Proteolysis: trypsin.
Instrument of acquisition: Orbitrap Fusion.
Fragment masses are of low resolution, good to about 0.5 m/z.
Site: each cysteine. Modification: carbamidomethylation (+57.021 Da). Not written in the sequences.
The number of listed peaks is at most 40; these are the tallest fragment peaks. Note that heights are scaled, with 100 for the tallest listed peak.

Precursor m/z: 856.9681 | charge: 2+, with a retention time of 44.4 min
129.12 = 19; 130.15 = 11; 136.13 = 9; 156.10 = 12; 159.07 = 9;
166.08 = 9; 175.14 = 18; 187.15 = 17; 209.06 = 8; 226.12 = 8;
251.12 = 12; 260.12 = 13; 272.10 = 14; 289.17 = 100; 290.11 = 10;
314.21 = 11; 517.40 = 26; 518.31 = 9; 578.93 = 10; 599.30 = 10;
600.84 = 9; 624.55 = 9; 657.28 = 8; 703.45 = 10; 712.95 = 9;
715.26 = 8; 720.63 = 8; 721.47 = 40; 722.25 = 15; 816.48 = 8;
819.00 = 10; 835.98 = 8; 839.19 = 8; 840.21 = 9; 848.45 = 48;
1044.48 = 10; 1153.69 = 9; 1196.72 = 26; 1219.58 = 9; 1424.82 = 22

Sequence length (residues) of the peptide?
Residues: 15.

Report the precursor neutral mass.
1711.922 Da, where the mass equals 2 times (m/z − 1.00728).

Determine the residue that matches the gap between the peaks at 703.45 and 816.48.
Observed 113.03, residue mass 113.08, matched to leucine or isoleucine (L/I).

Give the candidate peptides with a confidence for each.
VGDKLRVEIADIDNR
Probability correct: 0.99

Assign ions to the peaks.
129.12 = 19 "a2"; 130.15 = 11 "?"; 136.13 = 9 "?"; 156.10 = 12 "?"; 159.07 = 9 "?";
166.08 = 9 "?"; 175.14 = 18 "y1"; 187.15 = 17 "?"; 209.06 = 8 "?"; 226.12 = 8 "?";
251.12 = 12 "?"; 260.12 = 13 "?"; 272.10 = 14 "b3"; 289.17 = 100 "y2"; 290.11 = 10 "?";
314.21 = 11 "?"; 517.40 = 26 "y4"; 518.31 = 9 "y4+i"; 578.93 = 10 "?"; 599.30 = 10 "?";
600.84 = 9 "y10²⁺"; 624.55 = 9 "?"; 657.28 = 8 "?"; 703.45 = 10 "y6"; 712.95 = 9 "?";
715.26 = 8 "?"; 720.63 = 8 "?"; 721.47 = 40 "y12²⁺"; 722.25 = 15 "?"; 816.48 = 8 "y7";
819.00 = 10 "?"; 835.98 = 8 "?"; 839.19 = 8 "?"; 840.21 = 9 "?"; 848.45 = 48 "parent-H2O²⁺";
1044.48 = 10 "y9"; 1153.69 = 9 "?"; 1196.72 = 26 "b11"; 1219.58 = 9 "?"; 1424.82 = 22 "b13"

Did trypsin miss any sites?
2; cleavage was missed after K4 and R6.

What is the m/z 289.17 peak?
Ion y2 is the peak at m/z 289.17: the last 2 residues (NR), charge 1+.

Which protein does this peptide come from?
Polyribonucleotide nucleotidyltransferase (pnp, A0QVQ5), residues 710 to 724.

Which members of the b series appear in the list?
b3, b11 and b13.